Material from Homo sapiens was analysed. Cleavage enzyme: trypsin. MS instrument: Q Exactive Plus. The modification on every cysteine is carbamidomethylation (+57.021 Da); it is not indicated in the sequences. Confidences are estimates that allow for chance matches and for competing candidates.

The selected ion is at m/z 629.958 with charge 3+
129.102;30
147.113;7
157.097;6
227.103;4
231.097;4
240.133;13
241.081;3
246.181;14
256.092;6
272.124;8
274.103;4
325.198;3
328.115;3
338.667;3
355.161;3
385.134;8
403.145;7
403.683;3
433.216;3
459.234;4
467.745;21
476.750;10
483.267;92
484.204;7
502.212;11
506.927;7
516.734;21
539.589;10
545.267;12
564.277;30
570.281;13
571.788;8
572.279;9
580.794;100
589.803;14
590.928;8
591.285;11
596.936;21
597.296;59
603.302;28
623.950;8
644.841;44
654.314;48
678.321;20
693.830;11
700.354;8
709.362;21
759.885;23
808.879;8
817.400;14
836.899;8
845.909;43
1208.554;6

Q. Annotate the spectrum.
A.
- 483.27: y4
- 403.68: y6²⁺
- 516.73: y8²⁺
- 693.83: y11²⁺
- 808.88: y13²⁺
- 539.59: y13³⁺
- 596.94: y15³⁺
- 157.10: b2
- 272.12: b3
- 502.21: b5
- 467.75: y8-H3PO4²⁺
- 580.79: y10-H3PO4²⁺
- 644.84: y11-H3PO4²⁺
- 759.89: y13-H3PO4²⁺
- 817.40: y14-H3PO4²⁺
- 845.91: y15-H3PO4²⁺
- 355.16: b4-H2O
- 484.20: b5-H2O
- 654.31: b12-H3PO4²⁺
- 129.10: a2
- 597.30: precursor-H3PO4³⁺
- 623.95: precursor-H2O³⁺
- 227.10: int PE
- 231.10: int TE
- 256.09: int GDT-H2O
- 274.10: int GDT
- 403.15: int GDTE

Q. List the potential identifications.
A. VGDTEKPEPERS[+79.9663]PPNR
Match probability: 0.99